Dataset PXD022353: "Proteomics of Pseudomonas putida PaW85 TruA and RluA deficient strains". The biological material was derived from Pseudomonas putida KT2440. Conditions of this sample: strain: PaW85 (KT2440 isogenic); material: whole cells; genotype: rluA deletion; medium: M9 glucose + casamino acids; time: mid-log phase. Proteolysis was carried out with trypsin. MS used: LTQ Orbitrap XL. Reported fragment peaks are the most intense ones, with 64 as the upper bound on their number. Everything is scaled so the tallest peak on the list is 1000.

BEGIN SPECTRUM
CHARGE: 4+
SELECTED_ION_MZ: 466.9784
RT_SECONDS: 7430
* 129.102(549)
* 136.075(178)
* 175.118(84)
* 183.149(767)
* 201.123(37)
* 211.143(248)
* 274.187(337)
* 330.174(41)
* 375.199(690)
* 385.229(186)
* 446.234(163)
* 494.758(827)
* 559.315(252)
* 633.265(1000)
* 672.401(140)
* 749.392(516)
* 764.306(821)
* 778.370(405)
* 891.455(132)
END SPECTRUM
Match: MRTEDMLPIC(cam)DKLDK - strong, 90%
PTMs: carbamidomethylation on C10
Monoisotopic mass: 1863.8893 Da
Precursor error: -2.6 ppm
Bonds covered: 5 of 14
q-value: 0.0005
Residues the ladder does not order: M1-D5, C10-K15
Peak assignments: 778.37 y6; 891.46 y7; 446.23 y7^2+; 494.76 y8^2+; 330.17 y8^3+; 633.27 b5; 764.31 b6; 129.10 y1-H2O; 183.15 internal LP-CO; 211.14 internal LP